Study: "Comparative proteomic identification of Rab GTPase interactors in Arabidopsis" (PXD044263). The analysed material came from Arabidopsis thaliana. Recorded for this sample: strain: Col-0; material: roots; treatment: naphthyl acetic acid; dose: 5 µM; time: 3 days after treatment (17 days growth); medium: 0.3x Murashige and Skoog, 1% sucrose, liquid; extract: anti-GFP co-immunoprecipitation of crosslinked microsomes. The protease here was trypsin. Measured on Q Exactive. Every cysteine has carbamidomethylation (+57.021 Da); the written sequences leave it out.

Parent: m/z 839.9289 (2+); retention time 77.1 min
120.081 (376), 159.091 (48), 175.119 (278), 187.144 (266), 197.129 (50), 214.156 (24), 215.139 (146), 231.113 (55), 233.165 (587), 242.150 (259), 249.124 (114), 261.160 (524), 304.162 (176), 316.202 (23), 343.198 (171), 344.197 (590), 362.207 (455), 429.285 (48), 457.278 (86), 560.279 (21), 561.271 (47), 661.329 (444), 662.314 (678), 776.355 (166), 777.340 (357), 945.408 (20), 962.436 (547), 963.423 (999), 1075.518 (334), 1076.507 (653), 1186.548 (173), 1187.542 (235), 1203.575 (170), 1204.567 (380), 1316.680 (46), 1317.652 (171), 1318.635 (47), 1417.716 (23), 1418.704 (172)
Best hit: IFTLQIWDTAGQ[Deamidated]ER (0.60); IFTLQ[Deamidated]IWDTAGQER (0.15); LFTLQ[Deamidated]IWDTAGQER (0.15)
Measured neutral mass: 1677.843 Da
Ion assignments, taking the likeliest candidate: imm F at 120.08; imm W at 159.09; y1 at 175.12; TL-CO internal at 187.14; TL-H2O internal at 197.13; LQ-CO internal at 214.16; TL internal at 215.14; FT-H2O internal at 231.11; a2 at 233.17; LQ internal at 242.15; FT internal at 249.12; b2 at 261.16; y2 at 304.16; TLQ internal at 343.20; b3-H2O at 344.20; b3 at 362.21; b4-H2O at 457.28; y5 at 561.27; y6 at 662.31; y7 at 777.34; y8-H2O at 945.41; y8 at 963.42; y9 at 1076.51; y10-H2O at 1186.55; y10-NH3 at 1187.54; y10 at 1204.57; y11 at 1317.65; y12 at 1418.70